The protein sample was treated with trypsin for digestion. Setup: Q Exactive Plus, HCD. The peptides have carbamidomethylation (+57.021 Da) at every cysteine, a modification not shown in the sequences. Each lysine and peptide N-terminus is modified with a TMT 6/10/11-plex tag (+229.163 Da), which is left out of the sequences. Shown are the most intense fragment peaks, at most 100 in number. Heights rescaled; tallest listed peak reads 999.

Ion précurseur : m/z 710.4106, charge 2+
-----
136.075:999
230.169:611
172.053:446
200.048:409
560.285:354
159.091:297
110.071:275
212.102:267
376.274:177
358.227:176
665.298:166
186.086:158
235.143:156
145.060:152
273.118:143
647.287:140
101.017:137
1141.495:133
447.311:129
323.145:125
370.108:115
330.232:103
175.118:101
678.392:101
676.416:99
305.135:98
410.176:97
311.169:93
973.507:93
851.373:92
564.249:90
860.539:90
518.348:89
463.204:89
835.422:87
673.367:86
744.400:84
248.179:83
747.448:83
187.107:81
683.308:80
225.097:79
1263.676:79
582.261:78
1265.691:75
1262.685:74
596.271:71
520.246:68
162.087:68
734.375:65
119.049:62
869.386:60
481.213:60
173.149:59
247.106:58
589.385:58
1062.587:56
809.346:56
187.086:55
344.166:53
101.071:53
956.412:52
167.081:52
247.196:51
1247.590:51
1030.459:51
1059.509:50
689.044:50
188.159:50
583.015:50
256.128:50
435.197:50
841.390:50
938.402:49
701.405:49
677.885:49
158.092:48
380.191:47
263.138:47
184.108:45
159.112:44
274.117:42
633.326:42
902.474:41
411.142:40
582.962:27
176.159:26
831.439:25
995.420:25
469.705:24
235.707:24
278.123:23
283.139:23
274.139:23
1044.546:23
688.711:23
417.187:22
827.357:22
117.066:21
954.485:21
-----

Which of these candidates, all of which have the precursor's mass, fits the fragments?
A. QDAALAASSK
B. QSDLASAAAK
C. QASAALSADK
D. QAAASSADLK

Option B. Matched fragment ions of the b and y series: 4 for A, 16 for B, 4 for C and 4 for D.

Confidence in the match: very high
Peak assignments:
immonium Q	101.07
tag ion	230.17
a1	330.23
b1	358.23
y1	376.27
y2	447.31
y3	518.35
b3	560.29
y4	589.39
b4	673.37
y5	676.42
precursor-H2O^2+	701.41
b5	744.40
y6	747.45
b6	831.44
y7	860.54
b7	902.47
b8	973.51
b9	1044.55
y9	1062.59